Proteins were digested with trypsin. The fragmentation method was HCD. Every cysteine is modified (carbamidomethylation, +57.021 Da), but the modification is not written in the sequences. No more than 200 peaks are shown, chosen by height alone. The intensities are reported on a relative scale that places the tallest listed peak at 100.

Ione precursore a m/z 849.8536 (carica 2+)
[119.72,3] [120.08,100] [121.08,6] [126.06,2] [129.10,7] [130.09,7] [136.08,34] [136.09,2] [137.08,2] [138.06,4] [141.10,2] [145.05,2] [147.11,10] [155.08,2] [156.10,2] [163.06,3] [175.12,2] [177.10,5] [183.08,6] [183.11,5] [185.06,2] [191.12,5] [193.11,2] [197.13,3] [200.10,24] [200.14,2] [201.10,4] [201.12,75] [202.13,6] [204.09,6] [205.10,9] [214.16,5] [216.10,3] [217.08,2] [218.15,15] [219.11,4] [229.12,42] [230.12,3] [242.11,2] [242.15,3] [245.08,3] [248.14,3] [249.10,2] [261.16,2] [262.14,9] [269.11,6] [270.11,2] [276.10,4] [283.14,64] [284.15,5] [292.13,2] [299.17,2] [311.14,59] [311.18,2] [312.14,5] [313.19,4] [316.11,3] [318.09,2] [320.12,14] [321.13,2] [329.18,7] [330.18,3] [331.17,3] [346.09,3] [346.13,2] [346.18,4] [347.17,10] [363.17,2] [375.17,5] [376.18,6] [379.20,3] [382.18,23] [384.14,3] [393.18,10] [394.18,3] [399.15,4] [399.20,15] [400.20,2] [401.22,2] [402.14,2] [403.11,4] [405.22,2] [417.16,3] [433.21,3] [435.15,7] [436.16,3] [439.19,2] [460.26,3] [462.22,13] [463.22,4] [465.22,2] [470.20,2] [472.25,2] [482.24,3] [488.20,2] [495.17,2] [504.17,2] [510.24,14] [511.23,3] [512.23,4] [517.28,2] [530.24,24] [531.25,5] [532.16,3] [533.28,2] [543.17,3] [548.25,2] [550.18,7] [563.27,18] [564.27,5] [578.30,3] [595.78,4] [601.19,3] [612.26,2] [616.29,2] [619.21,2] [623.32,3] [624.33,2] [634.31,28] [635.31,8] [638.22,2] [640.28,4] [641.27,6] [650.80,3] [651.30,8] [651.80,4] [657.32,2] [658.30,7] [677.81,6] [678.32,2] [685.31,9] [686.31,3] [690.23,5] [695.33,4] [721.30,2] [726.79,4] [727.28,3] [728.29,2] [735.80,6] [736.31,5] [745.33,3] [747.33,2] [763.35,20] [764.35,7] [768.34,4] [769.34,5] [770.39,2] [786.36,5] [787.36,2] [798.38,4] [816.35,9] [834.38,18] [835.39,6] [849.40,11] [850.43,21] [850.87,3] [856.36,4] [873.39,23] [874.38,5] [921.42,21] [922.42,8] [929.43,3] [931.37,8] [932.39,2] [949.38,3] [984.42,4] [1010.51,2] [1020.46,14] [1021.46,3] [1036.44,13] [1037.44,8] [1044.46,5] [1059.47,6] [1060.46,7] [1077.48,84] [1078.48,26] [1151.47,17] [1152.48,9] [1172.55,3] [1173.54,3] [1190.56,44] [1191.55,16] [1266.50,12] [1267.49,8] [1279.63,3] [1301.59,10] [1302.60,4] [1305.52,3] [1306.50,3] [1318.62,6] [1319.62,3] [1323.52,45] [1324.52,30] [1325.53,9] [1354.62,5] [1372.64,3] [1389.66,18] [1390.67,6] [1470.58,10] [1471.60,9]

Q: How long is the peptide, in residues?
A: 16 residues in total.

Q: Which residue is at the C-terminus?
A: That is lysine (K).

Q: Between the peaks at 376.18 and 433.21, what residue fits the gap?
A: Taking the difference yields 57.03, in agreement with glycine (G), residue mass 57.02.

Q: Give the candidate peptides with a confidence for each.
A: DLFGDDDSAEATDEAK
Confidence in the match: 0.99
Next best: n/a

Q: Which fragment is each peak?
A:
120.08 → imm(F)
121.08 → imm(F) 13C
129.10 → y1-H2O+
130.09 → y1-NH3+
147.11 → y1+
200.14 → y2-H2O+
201.12 → a2+
202.13 → a2+ 13C
218.15 → y2+
229.12 → b2+
230.12 → b2+ 13C
316.11 → internal-DEA
318.09 → internal-DDS
320.12 → internal-FGD
321.13 → internal-FGD 13C
329.18 → y3-H2O+
330.18 → y3-H2O+ 13C
346.09 → internal-DDD
376.18 → b3+
403.11 → internal-GDDD
417.16 → internal-EATD
433.21 → b4+
435.15 → internal-FGDD
462.22 → y4+
463.22 → y4+ 13C
563.27 → y5+
564.27 → y5+ 13C
616.29 → y6-H2O+
634.31 → y6+
635.31 → y6+ 13C
726.79 → y14-H2O++
727.28 → y14-NH3++
735.80 → y14++
736.31 → y14++ 13C
763.35 → y7+
764.35 → y7+ 13C
834.38 → y8+
835.39 → y8+ 13C
921.42 → y9+
922.42 → y9+ 13C
1036.44 → y10+
1151.47 → y11+
1152.48 → y11+ 13C
1266.50 → y12+
1305.52 → y13-H2O+
1306.50 → y13-NH3+
1323.52 → y13+
1324.52 → y13+ 13C
1470.58 → y14+
Apparently also in the isolation window: YFAQIGFSQQHMDK [z=2] - y2+ 262.14, b2+ 311.14, b3+ 382.18, y3+ 393.18, b4+ 510.24, y4+ 530.24, b5+ 623.32, y5+ 658.30, y6+ 786.36, y7+ 873.39, y8+ 1020.46, y9+ 1077.48, y10+ 1190.56, y11+ 1318.62, y12+ 1389.66